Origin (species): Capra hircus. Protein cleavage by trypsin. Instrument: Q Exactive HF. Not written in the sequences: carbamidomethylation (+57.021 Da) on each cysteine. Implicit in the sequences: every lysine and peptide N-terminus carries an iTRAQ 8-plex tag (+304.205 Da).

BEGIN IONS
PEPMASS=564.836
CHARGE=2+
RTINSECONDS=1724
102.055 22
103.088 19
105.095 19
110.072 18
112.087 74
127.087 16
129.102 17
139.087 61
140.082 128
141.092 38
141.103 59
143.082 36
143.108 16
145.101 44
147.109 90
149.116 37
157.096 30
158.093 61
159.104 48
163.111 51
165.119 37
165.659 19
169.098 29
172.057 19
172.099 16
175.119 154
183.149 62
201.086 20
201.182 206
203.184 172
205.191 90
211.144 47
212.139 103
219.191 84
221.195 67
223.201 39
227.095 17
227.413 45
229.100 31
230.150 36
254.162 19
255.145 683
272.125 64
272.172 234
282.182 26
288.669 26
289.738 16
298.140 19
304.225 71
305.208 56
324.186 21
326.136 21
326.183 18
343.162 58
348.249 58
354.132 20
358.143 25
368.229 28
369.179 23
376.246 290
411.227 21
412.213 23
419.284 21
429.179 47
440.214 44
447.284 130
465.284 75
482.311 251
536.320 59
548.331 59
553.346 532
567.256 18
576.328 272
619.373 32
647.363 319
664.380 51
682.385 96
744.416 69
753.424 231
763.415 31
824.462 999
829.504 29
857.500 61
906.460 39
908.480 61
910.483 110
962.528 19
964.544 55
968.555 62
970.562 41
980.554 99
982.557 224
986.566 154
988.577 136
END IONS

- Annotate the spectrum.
  175.12 y1 +R
272.17 y2 +P
482.31 y4 +PL
553.35 y5 +A
682.39 y6 +E
753.42 y7 +A
376.25 b1 +A
447.28 b2 +A
576.33 b3 +E
647.36 b4 +A
744.42 b5 +P
857.50 b6 +L
158.09 y1-17
254.16 y2-18
255.15 y2-17
368.23 y3-17
465.28 y4-17
536.32 y5-17
664.38 y6-18
348.25 a1
419.28 a2
548.33 a3
619.37 a4
829.50 a6
141.10 int(AP-28)
169.10 int(AP)
183.15 int(PL-28)
201.09 int(AE)
211.14 int(PL)
272.13 int(AEA)
282.18 int(APL)
298.14 int(EAP)
369.18 int(AEAP)
102.06 immonium E
112.09 immonium R-17

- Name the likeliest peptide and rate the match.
  AAEAPLPR 99%